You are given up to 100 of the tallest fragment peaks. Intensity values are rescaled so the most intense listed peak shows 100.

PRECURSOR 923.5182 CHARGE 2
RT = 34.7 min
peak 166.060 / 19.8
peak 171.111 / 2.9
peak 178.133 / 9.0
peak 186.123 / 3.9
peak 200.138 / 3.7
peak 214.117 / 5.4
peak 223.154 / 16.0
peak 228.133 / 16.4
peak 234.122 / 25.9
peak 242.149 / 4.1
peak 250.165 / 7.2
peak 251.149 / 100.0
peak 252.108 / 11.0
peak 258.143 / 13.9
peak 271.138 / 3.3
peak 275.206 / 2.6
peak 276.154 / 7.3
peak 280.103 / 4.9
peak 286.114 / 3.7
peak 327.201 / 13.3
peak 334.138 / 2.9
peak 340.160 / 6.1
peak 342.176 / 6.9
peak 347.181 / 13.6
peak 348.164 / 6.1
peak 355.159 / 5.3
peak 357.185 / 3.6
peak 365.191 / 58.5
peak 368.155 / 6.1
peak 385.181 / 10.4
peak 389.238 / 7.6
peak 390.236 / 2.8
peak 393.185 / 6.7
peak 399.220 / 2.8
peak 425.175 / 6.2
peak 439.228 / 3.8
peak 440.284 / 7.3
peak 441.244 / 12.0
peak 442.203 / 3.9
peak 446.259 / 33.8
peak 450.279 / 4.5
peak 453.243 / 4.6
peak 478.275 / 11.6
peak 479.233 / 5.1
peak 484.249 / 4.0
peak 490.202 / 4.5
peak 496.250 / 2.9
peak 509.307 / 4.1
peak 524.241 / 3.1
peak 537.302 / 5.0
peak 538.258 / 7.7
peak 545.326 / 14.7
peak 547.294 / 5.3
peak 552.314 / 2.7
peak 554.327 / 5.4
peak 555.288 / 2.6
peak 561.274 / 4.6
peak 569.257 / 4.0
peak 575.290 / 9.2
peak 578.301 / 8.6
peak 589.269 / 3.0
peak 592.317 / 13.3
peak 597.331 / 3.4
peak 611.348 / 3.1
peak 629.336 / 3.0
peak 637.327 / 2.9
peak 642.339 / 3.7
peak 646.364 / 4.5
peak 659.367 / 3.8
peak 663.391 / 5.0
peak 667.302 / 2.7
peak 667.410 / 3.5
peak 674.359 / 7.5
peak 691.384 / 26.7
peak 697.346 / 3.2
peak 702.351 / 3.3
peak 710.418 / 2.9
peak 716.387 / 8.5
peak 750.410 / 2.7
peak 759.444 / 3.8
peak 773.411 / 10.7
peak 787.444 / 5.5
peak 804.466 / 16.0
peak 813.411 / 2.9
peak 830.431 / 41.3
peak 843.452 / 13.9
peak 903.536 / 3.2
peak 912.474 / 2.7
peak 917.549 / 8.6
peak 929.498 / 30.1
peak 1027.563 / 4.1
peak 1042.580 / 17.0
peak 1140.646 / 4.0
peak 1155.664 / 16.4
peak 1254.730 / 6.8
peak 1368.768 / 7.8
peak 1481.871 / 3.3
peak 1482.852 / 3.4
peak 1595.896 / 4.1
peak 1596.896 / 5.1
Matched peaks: {"y2 +EK": 276.154, "y3 +L": 389.238, "y4 +G": 446.259, "y5 +V": 545.326, "y6 +N": 659.367, "y7 +G": 716.387, "y8 +G": 773.411, "y9 +G": 830.431, "y10 +V": 929.498, "y11 +I": 1042.580, "y12 +L": 1155.664, "y13 +V": 1254.730, "y14 +N": 1368.768, "y15 +L": 1481.871, "y16 +N": 1595.896, "b2 +LH": 251.149, "b3 +N": 365.191, "b4 +L": 478.275, "b5 +N": 592.317, "b6 +V": 691.384, "b7 +L": 804.466, "b8 +I": 917.549, "y2-H2O": 258.143, "y6-NH3": 642.339, "y9-NH3": 813.411, "y10-NH3": 912.474, "b3-H2O": 347.181, "b3-NH3": 348.164, "b5-NH3": 575.290, "b6-NH3": 674.359, "b7-NH3": 787.444, "a2": 223.154, "a4": 450.279, "a6": 663.391, "internal GL": 171.111, "internal NV-CO": 186.123, "internal NL-CO": 200.138, "internal NV": 214.117, "internal NL": 228.133, "internal HN": 252.108, "internal GNV": 271.138, "internal GGGN": 286.114, "internal LNV": 327.201, "internal NLN": 342.176, "internal VGLE": 399.220, "internal LNVL": 440.284, "internal NLNV": 441.244, "internal HNLN": 479.233, "y16 iso1": 1596.896}
Top candidate: LHNLNVLIVGGGNVGLEK (high)
PTMs: none; Chemical formula: C82H140N24O24; Calculated monoisotopic mass: 1845.0472 Da; Cleavages seen: 15 of 17; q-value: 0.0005; Protein match: precorrin-2 dehydrogenase (Fjoh_1506, A5FJT8); Position in protein: 13-30; Organism: Flavobacterium johnsoniae; Neutral mass: 1845.022 Da; Residues whose order the peaks leave open: L1-H2, E17-K18

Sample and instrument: Sample species: Flavobacterium johnsoniae UW101. Conditions of this sample: strain: UW101; material: soluble fraction; extract: SDS-PAGE gel bands, trypsin digest. Digestion protease: trypsin. Spectrometer: Orbitrap Fusion Lumos.